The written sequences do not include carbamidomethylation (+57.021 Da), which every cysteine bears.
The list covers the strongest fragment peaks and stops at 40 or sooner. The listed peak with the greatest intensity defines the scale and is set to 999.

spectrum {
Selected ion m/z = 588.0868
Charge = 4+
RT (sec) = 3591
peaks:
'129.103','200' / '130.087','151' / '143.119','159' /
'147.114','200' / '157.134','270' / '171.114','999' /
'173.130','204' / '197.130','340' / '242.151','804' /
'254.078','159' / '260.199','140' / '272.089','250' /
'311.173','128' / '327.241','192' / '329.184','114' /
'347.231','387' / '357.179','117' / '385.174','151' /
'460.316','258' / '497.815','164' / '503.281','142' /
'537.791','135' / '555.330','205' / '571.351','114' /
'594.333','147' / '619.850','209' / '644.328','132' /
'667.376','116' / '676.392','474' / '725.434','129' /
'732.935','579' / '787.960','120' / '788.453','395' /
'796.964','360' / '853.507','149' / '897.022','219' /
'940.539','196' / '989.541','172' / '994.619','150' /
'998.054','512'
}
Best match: LGALN(deam)SSLQLLEDRLHQLSLK (0.99)
Modified residues: deamidation on N5
Elemental formula: C103H177N29O33
Error: +5.0 ppm
Source protein: EMILIN-1 (EMILIN1, Q9Y6C2)
Marked peaks: 171.11 -> b2, 242.15 -> b3, 732.94 -> y12²⁺, 998.05 -> y17²⁺, 676.39 -> y11²⁺, 788.45 -> y13-NH3²⁺, 347.23 -> y3, 796.96 -> y13²⁺, 460.32 -> y4, 897.02 -> y15²⁺, 619.85 -> y10²⁺, 555.33 -> y9²⁺, 147.11 -> y1, 129.10 -> y1-H2O, 940.54 -> y16²⁺, 989.54 -> y17-NH3²⁺, 497.82 -> y8²⁺, 143.12 -> a2, 130.09 -> y1-NH3, 994.62 -> y8, 853.51 -> y14²⁺, 260.20 -> y2, 644.33 -> b7, 725.43 -> y6, 311.17 -> internal SLQ-H2O, 787.96 -> y13-H2O²⁺, 357.18 -> internal GALN(deam), 329.18 -> internal SLQ, 571.35 -> y5-NH3

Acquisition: The analysed material came from Homo sapiens. Digestion enzyme: trypsin. Fragmentation was carried out by HCD.